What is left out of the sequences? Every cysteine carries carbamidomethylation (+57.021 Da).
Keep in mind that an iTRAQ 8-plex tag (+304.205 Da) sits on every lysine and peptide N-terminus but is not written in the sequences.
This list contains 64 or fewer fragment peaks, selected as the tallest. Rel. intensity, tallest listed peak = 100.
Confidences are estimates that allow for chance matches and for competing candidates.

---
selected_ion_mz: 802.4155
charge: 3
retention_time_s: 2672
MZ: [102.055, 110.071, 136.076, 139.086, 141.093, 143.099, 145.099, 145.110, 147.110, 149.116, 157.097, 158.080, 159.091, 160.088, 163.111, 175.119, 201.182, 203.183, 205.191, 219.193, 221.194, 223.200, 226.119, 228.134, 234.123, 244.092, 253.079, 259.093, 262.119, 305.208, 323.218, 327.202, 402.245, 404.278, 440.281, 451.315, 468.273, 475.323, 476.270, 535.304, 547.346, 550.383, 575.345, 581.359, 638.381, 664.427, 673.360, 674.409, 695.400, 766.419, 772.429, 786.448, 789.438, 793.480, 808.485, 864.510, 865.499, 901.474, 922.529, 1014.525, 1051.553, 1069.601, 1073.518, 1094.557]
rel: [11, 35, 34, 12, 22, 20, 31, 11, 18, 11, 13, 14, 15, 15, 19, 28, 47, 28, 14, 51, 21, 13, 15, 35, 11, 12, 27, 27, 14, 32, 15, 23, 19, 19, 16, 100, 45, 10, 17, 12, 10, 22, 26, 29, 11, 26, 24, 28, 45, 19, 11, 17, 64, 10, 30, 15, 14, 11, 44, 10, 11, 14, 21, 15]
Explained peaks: 451.32 (y1 +K), 550.38 (y2 +V), 664.43 (y3 +N), 793.48 (y4 +E), 864.51 (y5 +A), 468.27 (b1 +Y), 581.36 (b2 +L), 638.38 (b3 +G), 695.40 (b4 +G), 808.49 (b5 +I), 922.53 (b6 +N), 1069.60 (b7 +F), 440.28 (a1), 228.13 (internal-LGG), 102.06 (imm. E), 136.08 (imm. Y)
Hits:
1) YLGGINFNENDAENVK (0.90)
Modified residues: only the fixed ones
Matched intensity: 33%
Bond coverage: 12 of 15
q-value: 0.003
Protein match: JHE-like carboxylesterase 1 (C7M84_010857, A0A3R7QL16)
Location: 420-435
Species: Penaeus vannamei
Stretches of unproven order: N8-D11

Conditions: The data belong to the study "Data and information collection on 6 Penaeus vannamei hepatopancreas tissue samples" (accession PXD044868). The material is from Penaeus vannamei. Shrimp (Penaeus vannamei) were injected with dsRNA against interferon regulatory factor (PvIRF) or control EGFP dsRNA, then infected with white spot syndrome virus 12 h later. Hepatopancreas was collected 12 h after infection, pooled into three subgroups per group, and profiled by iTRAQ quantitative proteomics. Sample conditions: material: hepatopancreas; treatment: white spot syndrome virus infection; time: 12 h post infection. The enzyme used for digestion was trypsin. Spectra were acquired on Q Exactive HF.